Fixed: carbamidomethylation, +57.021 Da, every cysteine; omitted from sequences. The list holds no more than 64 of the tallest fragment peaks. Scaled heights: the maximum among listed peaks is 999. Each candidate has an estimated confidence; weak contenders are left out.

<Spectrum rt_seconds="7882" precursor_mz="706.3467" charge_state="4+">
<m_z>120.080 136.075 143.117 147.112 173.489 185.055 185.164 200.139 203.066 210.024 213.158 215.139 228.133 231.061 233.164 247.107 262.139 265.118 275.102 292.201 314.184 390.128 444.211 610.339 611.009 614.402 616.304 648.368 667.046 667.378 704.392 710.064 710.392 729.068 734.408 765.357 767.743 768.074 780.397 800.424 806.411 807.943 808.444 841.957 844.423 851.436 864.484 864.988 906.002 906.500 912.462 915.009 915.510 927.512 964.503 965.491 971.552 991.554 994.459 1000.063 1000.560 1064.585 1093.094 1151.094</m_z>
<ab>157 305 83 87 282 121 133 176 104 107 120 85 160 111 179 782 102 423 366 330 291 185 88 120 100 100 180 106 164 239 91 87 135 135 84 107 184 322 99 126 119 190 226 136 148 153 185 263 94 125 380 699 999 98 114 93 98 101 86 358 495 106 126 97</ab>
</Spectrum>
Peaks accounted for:
147.112  y1 +K
262.139  y2 +D
780.397  y6
851.436  y7 +A
964.503  y8 +L
734.408  y12^2
807.943  y13^2 +F
864.484  y14^2 +I
915.009  y15^2 +T
610.339  y15^3
971.552  y16^2 +I
1000.063  y17^2 +G
667.046  y17^3
1064.585  y18^2 +E
710.064  y18^3
1093.094  y19^2 +G
729.068  y19^3
906.002  y15-H2O^2
906.500  y15-NH3^2
991.554  y17-NH3^2
275.102  b2-H2O
390.128  b3-H2O
265.118  a2
314.184  int(ANK)
120.080  imm(F)
136.075  imm(Y)
667.378  y17^3 M+1
710.392  y18^3 M+1
808.444  y13^2 M+1
864.988  y14^2 M+1
915.510  y15^2 M+1
1000.560  y17^2 M+1
Best match: EYDDN(+0.98)GEGITIFRPLHLANKFEDK
Estimated probability: 40%

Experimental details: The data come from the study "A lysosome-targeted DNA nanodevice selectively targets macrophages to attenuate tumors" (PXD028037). The sample under study is from Mus musculus. Enzyme used for proteolysis: trypsin. Instrument: Orbitrap Fusion Lumos, HCD.